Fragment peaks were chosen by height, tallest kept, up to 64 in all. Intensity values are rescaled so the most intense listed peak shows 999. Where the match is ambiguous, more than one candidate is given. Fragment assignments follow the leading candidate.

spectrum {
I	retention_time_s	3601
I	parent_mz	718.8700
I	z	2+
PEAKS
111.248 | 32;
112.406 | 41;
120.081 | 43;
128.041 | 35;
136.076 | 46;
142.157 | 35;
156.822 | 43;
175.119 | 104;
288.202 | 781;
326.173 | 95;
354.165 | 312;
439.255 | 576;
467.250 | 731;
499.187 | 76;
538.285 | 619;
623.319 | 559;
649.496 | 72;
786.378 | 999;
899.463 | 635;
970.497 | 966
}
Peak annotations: y1 +R at 175.119; y2 +I at 288.202; y5 +GYD at 623.319; y6 +Y at 786.378; y7 +L at 899.463; y8 +A at 970.497; b3 +(pyro)-QEL at 354.165; b4 +I at 467.250; b5 +A at 538.285; a3 at 326.173; a4 at 439.255; immonium Y at 136.076
Leading candidate: (pyro)-QELIALYGYDIR (0.90)
Mods: cyclisation to pyroglutamate on the N-terminus
Formula: C67H101N15O20
Intensity explained: 94%
Backbone bonds with an ion: 7 of 11
Observed mass: 1435.725 Da

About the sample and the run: This sample is of Homo sapiens origin. Proteins were digested with trypsin. Acquired with HCD fragmentation.